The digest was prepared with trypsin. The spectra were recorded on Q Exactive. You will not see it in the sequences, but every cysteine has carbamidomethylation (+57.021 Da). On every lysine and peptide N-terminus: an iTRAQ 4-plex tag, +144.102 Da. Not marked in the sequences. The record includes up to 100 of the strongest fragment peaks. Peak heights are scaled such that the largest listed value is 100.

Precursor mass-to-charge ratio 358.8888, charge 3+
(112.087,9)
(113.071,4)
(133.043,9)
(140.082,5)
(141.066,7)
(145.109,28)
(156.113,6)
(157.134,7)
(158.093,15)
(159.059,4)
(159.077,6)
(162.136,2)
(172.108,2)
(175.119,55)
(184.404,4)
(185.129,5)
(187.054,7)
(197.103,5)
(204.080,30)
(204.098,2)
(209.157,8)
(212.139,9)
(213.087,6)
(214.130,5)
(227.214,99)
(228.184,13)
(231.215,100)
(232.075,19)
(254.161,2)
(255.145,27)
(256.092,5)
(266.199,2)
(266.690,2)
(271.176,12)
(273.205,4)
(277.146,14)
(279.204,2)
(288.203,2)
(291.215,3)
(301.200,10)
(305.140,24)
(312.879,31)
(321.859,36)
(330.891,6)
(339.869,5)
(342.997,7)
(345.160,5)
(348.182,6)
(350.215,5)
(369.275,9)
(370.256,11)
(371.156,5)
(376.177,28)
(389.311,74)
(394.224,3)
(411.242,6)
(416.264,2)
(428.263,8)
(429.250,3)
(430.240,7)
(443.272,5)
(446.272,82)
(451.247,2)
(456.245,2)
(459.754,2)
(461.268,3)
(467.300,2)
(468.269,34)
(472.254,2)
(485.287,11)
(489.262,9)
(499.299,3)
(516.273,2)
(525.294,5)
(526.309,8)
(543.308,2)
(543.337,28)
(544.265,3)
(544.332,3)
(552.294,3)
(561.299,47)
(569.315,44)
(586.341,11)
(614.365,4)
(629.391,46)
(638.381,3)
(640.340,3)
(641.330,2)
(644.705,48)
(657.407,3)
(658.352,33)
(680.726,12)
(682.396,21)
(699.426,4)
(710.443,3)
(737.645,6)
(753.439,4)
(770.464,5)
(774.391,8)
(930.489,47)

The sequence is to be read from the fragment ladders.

The uncharged mass of the precursor at m/z 358.8888 (3+) is 1073.645 Da.

y series, C-terminal end first, starting from the mass of water plus a proton (19.018):
y1 175.119: +156.101 = R
y2 288.203: +113.084 = L/I
y4 446.272: +158.069 = possibly A + S, or G + T (order not shown)
y5 561.299: +115.027 = a gap consistent with D
y6 658.352: +97.053 = P
Spacing between the final y ion and MH+: 416.30 = K(+144.10) with the terminal +144.10

So far the sequence reads KP[115.027][158.069]LR, with masses in place of the unread parts. Leu and Ile weigh the same, so both are written L.

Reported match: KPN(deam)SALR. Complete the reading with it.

115.027 Da is N(deam), whose residues add up to 115.027.
158.069 Da is SA, whose residues add up to 158.069.
Whole peptide: calculated 1073.644 Da, measured 1073.645.

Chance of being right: 0.98
Explained peaks: 112.087 -> imm(R-NH3); 145.109 -> tag ion; 158.093 -> y1-NH3; 175.119 -> y1; 209.157 -> b1++; 271.176 -> y2-NH3; 288.203 -> y2; 371.156 -> internal-PN(deam)SA; 389.311 -> a1; 428.263 -> y4-H2O; 429.250 -> y4-NH3; 446.272 -> y4; 561.299 -> y5; 629.391 -> b3; 640.340 -> y6-H2O; 641.330 -> y6-NH3; 658.352 -> y6